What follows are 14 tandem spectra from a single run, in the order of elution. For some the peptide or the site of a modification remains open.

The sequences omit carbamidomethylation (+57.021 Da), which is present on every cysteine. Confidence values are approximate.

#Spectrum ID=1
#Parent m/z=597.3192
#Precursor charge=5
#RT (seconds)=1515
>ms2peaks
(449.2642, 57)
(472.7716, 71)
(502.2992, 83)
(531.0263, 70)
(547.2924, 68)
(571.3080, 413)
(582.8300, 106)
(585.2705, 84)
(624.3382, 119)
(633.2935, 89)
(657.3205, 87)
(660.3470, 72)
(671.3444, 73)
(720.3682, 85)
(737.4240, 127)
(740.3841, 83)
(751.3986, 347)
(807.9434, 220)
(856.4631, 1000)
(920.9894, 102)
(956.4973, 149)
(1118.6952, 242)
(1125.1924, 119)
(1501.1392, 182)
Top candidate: ESVKPTIAASSAEPIEVEKPKEEEEKK
Posterior probability: 0.60
Other contenders: nothing close
Fragment assignments: 449.2642 (b9^2); 571.3080 (y14^3); 624.3382 (b6-H2O); 737.4240 (b7-H2O); 751.3986 (y12^2); 807.9434 (y13^2); 856.4631 (y14^2); 920.9894 (y15^2); 956.4973 (y16^2)

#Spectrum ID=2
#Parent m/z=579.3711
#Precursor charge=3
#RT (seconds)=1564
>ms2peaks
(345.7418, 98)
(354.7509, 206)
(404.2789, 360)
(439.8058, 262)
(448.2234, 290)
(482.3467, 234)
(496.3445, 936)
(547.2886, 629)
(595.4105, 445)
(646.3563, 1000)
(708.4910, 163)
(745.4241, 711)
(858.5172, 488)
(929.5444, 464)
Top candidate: VRPVKKVALVVVTGDR
Posterior probability: 0.90
Other contenders: nothing close
Fragment assignments: 345.7418 (b6-H2O^2); 354.7509 (b6^2); 404.2789 (b7^2); 439.8058 (b8^2); 448.2234 (y4); 496.3445 (b9^2); 547.2886 (y5); 595.4105 (b11^2); 646.3563 (y6); 708.4910 (b6); 745.4241 (y7); 858.5172 (y8); 929.5444 (y9)

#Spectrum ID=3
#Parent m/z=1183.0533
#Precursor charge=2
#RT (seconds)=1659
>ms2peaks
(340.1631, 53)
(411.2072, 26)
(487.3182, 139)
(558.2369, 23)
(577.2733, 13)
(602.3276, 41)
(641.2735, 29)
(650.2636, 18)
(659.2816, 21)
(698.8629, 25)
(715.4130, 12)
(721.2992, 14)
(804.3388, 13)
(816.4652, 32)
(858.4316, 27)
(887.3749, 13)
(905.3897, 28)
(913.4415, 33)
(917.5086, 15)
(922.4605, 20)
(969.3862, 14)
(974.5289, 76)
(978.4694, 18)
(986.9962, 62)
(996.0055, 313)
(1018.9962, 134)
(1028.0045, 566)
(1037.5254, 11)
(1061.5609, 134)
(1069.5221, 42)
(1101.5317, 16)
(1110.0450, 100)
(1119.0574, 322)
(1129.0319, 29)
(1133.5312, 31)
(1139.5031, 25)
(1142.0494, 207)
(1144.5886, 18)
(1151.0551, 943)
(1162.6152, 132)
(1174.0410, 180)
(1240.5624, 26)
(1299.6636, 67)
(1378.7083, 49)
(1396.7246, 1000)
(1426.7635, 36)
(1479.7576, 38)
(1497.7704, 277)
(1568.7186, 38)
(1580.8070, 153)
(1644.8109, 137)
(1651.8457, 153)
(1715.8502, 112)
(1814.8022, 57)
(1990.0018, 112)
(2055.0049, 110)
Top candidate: YM[Oxidation]PNQAM[Oxidation]TPHTSGTTIDAQLR
Posterior probability: 0.99
Other contenders: nothing close
Fragment assignments: 340.1631 (internal PNQ); 558.2369 (internal PNQAM[Oxidation]); 602.3276 (y5); 650.2636 (b5); 659.2816 (internal PNQAM[Oxidation]T); 698.8629 (y13^2); 715.4130 (y6); 721.2992 (b6); 804.3388 (b7-CH4SO); 816.4652 (y7); 858.4316 (y16^2); 905.3897 (b8-CH4SO); 913.4415 (y17-H2O^2); 917.5086 (y8); 922.4605 (y17^2); 969.3862 (b8); 974.5289 (y9); 996.0055 (y19-CH4SO^2); 1018.9962 (y19-H2O^2); 1028.0045 (y19^2); 1061.5609 (y10); 1069.5221 (y20-CH4SO^2); 1101.5317 (y20^2); 1139.5031 (b10-CH4SO); 1144.5886 (y11-H2O); 1151.0551 (prec-CH4SO^2); 1162.6152 (y11); 1174.0410 (prec-H2O^2); 1299.6636 (y12); 1378.7083 (y13-H2O); 1396.7246 (y13); 1479.7576 (y14-H2O); 1497.7704 (y14); 1580.8070 (y15-CH4SO); 1644.8109 (y15); 1651.8457 (y16-CH4SO); 1715.8502 (y16); 1814.8022 (b17-CH4SO); 2055.0049 (y19)

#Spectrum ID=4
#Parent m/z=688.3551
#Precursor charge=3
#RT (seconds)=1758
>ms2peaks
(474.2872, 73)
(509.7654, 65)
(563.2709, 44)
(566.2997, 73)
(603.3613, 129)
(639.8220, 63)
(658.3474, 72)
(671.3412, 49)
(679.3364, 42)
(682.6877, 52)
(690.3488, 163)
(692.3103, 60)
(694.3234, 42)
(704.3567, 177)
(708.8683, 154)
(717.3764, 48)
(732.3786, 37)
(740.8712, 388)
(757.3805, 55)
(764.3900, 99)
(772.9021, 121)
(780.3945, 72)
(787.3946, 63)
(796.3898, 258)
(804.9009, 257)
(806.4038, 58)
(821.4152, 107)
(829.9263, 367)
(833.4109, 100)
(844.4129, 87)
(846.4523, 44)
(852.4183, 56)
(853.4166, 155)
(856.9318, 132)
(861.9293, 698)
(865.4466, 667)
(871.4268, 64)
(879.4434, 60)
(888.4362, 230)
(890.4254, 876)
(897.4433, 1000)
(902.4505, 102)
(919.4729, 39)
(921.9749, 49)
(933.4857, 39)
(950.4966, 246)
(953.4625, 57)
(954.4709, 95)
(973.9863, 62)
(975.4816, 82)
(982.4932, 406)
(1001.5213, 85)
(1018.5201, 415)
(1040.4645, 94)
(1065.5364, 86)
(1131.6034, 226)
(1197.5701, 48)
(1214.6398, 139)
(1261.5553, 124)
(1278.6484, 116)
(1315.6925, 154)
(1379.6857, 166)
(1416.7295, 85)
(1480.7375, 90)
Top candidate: VGIANQTTM[Oxidation]LKGETEEIGR
Posterior probability: 0.99
Other contenders: nothing close
Fragment assignments: 509.7654 (y9^2); 566.2997 (y10^2); 639.8220 (y11^2); 658.3474 (y12-CH4SO^2); 671.3412 (b13-H2O^2); 682.6877 (prec-NH3^3); 690.3488 (y12^2); 704.3567 (y6); 708.8683 (y13-CH4SO^2); 740.8712 (y13^2); 772.9021 (y14-CH4SO^2); 796.3898 (y14-NH3^2); 804.9009 (y14^2); 829.9263 (y15-CH4SO^2); 833.4109 (y7); 853.4166 (y15-NH3^2); 861.9293 (y15^2); 865.4466 (y16-CH4SO^2); 888.4362 (y16-H2O^2); 890.4254 (y8); 897.4433 (y16^2); 950.4966 (y18-CH4SO^2); 973.9863 (y18-NH3^2); 982.4932 (y18^2); 1018.5201 (y9); 1131.6034 (y10); 1214.6398 (y11-CH4SO); 1278.6484 (y11); 1315.6925 (y12-CH4SO); 1379.6857 (y12); 1416.7295 (y13-CH4SO); 1480.7375 (y13)

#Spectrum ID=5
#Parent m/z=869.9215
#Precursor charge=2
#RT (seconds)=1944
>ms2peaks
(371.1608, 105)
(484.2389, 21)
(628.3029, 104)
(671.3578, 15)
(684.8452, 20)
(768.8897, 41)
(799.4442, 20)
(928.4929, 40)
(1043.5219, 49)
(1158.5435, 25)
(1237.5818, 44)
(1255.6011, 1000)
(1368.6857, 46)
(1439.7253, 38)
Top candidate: DSPAIPDDEKYSFVR
Posterior probability: 0.99
Other contenders: nothing close
Fragment assignments: 371.1608 (b4); 484.2389 (b5); 628.3029 (y10^2); 671.3578 (y5); 684.8452 (y11^2); 768.8897 (y13^2); 799.4442 (y6); 928.4929 (y7); 1043.5219 (y8); 1158.5435 (y9); 1237.5818 (y10-H2O); 1255.6011 (y10); 1368.6857 (y11); 1439.7253 (y12)

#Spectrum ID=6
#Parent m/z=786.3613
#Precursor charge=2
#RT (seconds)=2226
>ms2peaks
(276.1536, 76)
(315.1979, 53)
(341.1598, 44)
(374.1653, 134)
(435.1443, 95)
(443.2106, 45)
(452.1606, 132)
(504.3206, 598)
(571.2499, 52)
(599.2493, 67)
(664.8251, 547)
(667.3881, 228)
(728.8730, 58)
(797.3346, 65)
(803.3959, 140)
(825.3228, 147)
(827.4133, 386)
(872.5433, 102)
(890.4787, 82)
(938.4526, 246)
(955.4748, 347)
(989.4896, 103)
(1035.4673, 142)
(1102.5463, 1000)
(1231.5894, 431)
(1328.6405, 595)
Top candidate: ENPEFQCYPIFK
Posterior probability: 0.90
Other contenders: nothing close
Fragment assignments: 452.1606 (internal QCY); 504.3206 (y4); 599.2493 (b5-H2O); 664.8251 (y10^2); 667.3881 (y5); 825.3228 (internal PEFQCY); 827.4133 (y6); 938.4526 (y7-NH3); 955.4748 (y7); 1102.5463 (y8); 1231.5894 (y9); 1328.6405 (y10)

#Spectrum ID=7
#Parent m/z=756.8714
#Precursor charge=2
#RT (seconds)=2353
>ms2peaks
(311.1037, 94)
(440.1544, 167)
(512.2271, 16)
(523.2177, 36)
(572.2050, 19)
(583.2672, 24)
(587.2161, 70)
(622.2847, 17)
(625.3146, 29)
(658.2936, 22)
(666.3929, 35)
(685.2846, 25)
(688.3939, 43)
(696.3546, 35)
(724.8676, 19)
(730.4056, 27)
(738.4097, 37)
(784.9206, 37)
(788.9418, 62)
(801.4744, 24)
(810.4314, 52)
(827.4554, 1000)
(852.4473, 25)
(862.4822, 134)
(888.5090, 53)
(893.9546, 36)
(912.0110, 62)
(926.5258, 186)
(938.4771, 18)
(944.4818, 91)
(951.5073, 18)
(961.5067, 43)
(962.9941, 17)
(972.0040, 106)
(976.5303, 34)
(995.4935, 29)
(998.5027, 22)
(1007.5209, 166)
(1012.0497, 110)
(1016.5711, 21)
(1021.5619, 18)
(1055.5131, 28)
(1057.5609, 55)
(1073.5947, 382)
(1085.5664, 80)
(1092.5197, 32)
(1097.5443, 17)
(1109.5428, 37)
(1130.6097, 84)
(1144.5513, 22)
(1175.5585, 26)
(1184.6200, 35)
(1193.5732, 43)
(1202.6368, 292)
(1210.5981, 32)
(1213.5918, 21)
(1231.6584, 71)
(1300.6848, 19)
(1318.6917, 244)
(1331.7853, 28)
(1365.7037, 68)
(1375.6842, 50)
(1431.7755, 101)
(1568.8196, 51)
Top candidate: M[Oxidation]YEFVPWNGVVR
Posterior probability: 0.99
Other contenders: nothing close
Fragment assignments: 311.1037 (b2); 440.1544 (b3); 523.2177 (b4-CH4SO); 587.2161 (b4); 730.4056 (y6); 810.4314 (y7-NH3); 827.4554 (y7); 926.5258 (y8); 1073.5947 (y9); 1175.5585 (b10-CH4SO); 1184.6200 (y10-H2O); 1202.6368 (y10); 1365.7037 (y11)
Likely interfering peptide: VGVAGVMSHISTGGGASLELLEGK, charge 3, m/z 757.07; its peaks: 688.3939 (y6); 801.4744 (y7); 888.5090 (y8); 951.5073 (b10); 1016.5711 (y10); 1130.6097 (y12); 1231.6584 (y13); 1318.6917 (y14); 1431.7755 (y15)

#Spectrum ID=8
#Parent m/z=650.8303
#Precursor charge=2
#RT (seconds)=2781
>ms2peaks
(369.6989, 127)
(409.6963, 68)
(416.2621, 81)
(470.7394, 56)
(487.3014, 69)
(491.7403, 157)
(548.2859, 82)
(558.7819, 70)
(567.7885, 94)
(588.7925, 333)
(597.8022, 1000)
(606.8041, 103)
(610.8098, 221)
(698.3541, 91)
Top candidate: [Gln->pyro-Glu]-QQMQAMLAIQR
Posterior probability: 0.60
Other contenders: nothing close
Fragment assignments: 416.2621 (y3); 487.3014 (y4)

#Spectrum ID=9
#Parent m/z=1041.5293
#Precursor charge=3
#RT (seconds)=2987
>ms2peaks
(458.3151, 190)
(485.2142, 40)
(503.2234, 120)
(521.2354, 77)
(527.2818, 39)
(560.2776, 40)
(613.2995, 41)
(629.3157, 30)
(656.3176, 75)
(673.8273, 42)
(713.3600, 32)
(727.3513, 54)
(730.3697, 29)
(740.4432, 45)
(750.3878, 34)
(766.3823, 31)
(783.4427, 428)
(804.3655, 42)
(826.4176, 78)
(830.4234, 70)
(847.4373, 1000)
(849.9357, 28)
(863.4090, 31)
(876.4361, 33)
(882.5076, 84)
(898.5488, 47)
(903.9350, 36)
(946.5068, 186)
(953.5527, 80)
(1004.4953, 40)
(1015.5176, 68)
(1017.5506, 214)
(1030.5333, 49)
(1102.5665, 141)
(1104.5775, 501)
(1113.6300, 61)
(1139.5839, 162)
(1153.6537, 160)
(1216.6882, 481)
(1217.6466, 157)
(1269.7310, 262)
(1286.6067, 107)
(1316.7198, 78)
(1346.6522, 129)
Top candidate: GTSFGAPCLLENVLAEM[Oxidation]VISAVPSIEM[Oxidation]VR
Posterior probability: 0.90
Other contenders: nothing close
Fragment assignments: 503.2234 (b6-H2O); 521.2354 (b6); 727.3513 (internal PCLLEN); 750.3878 (y6); 783.4427 (y7-CH4SO); 830.4234 (y7-NH3); 847.4373 (y7); 882.5076 (y8-CH4SO); 946.5068 (y8); 953.5527 (y9-CH4SO); 1004.4953 (b10); 1017.5506 (y9); 1104.5775 (y10); 1217.6466 (y11); 1316.7198 (y12); 1346.6522 (b13)

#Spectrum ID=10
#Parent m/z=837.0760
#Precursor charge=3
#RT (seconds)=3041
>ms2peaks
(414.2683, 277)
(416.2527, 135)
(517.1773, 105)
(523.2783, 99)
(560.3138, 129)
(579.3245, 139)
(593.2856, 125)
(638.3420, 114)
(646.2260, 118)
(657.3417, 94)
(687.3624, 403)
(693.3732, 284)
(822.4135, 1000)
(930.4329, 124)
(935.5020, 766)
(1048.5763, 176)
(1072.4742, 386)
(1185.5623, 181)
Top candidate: LIAEEEEEEIEM[Oxidation]LLENYLQR
Posterior probability: 0.90
Other contenders: nothing close
Fragment assignments: 517.1773 (internal EEEE); 579.3245 (y4); 693.3732 (y5); 822.4135 (y6); 935.5020 (y7); 1048.5763 (y8); 1072.4742 (b9); 1185.5623 (b10)

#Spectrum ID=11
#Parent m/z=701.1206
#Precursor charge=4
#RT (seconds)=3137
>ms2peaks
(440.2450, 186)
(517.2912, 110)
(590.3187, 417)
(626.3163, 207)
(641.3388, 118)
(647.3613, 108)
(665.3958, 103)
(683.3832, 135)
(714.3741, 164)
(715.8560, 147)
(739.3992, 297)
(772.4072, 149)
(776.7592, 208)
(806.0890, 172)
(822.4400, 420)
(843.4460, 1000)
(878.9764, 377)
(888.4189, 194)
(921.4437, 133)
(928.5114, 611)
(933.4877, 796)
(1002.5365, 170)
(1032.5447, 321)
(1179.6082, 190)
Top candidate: SWLSTSHFVLGFFLFVGHLWHAGR
Posterior probability: 0.90
Other contenders: nothing close
Fragment assignments: 440.2450 (y4); 590.3187 (y10^2); 626.3163 (y5); 739.3992 (y6); 776.7592 (y20^3); 822.4400 (y14^2); 843.4460 (y22^3); 878.9764 (y15^2); 928.5114 (y16^2); 933.4877 (y8); 1032.5447 (y9); 1179.6082 (y10)

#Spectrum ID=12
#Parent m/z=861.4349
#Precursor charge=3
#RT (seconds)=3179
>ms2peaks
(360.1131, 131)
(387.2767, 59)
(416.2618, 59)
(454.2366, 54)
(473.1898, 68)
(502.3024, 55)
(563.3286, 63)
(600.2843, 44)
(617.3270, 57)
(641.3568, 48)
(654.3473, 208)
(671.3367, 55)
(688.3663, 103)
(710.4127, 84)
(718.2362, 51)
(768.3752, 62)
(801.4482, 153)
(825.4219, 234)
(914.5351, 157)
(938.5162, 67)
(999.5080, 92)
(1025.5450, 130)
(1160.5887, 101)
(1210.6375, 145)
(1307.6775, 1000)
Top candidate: DEDIVTLVDQFPGQSIDFFGALR
Posterior probability: 0.90
Other contenders: nothing close
Fragment assignments: 416.2618 (y4); 473.1898 (b4); 563.3286 (y5); 654.3473 (y12^2); 768.3752 (b7-H2O); 825.4219 (y7); 938.5162 (y8); 1025.5450 (y9); 1160.5887 (y21-H2O^2); 1210.6375 (y11); 1307.6775 (y12)
Likely interfering peptide: LLDIADEQTPLQDAFLLADDVLR, charge 3, m/z 862.13; its peaks: 502.3024 (y4); 617.3270 (y5); 641.3568 (b6); 688.3663 (y6); 801.4482 (y7); 914.5351 (y8); 999.5080 (b9)

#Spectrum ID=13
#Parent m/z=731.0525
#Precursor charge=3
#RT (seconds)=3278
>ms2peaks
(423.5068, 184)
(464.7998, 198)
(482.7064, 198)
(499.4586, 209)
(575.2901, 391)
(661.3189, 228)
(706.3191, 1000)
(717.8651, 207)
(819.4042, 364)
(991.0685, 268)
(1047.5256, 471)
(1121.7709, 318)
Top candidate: LADIM[Oxidation]TILGSIDIIMGEVDR
Posterior probability: 0.60
Other contenders: nothing close
Fragment assignments: 661.3189 (b6); 706.3191 (y6); 819.4042 (y7); 1047.5256 (y9)

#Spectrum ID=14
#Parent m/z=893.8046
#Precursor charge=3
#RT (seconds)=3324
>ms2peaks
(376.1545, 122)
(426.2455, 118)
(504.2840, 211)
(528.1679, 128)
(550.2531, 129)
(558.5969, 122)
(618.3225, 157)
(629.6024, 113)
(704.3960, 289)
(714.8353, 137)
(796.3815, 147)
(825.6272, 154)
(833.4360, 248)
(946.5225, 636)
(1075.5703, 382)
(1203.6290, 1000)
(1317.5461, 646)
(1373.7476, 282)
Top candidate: GVYETPGGTILFAAVQELESLTLDR
Posterior probability: 0.90
Other contenders: nothing close
Fragment assignments: 504.2840 (y4); 550.2531 (b5); 704.3960 (y6); 833.4360 (y7); 946.5225 (y8); 1075.5703 (y9); 1203.6290 (y10); 1373.7476 (y12)

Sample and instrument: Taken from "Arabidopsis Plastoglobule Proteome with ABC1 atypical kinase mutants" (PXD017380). The sample comes from Arabidopsis thaliana. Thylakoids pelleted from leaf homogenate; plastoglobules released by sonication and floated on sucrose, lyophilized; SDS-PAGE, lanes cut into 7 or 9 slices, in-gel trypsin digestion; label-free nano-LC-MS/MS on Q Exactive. Sample details: strain: Col-0; time: 2.5 weeks growth; medium: soil, 16 hour photoperiod. Proteolytic enzyme: trypsin. MS used: Q Exactive.